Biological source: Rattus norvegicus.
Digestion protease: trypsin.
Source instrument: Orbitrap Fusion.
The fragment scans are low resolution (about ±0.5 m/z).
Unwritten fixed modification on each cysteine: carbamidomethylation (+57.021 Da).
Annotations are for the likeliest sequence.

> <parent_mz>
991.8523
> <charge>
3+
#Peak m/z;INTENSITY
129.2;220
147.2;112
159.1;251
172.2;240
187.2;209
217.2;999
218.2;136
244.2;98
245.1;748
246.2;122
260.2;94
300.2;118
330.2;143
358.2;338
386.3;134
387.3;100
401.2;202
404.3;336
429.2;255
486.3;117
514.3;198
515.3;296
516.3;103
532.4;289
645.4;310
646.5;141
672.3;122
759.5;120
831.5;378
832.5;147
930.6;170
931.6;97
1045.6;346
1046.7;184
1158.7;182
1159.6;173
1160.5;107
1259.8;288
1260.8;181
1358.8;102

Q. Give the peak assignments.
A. 129.2 y1-H2O, 147.2 y1, 159.1 imm(W), 217.2 a2, 245.1 b2, 260.2 y2, 330.2 a3 or y3-NH3, 358.2 b3, 386.3 y4-H2O, 404.3 y4, 429.2 b4, 514.3 y5-H2O, 515.3 y5-NH3, 516.3 y5-NH3 M+1, 532.4 y5, 645.4 y6, 646.5 y6 M+1, 672.3 b6, 831.5 y7, 832.5 y7 M+1, 930.6 y8, 931.6 y8 M+1, 1045.6 y9, 1046.7 y9 M+1, 1158.7 y10, 1259.8 y11, 1260.8 y11 M+1, 1358.8 y12

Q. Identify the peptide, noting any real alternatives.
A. MLLADQGQSWKEEVVTIDVWLQGSLK (confident, 99%)

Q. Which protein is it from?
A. Glutathione S-transferase P (Gstp1, P04906), residues 20 to 45 (shared; other genes: 1).

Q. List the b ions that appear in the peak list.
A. b2, b3, b4 and b6.

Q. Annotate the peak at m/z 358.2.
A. The peak at m/z 358.2 is b3: the first 3 residues (MLL), charge 1+.

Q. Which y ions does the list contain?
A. y1, y2, y4, y5, y6, y7, y8, y9, y10, y11 and y12.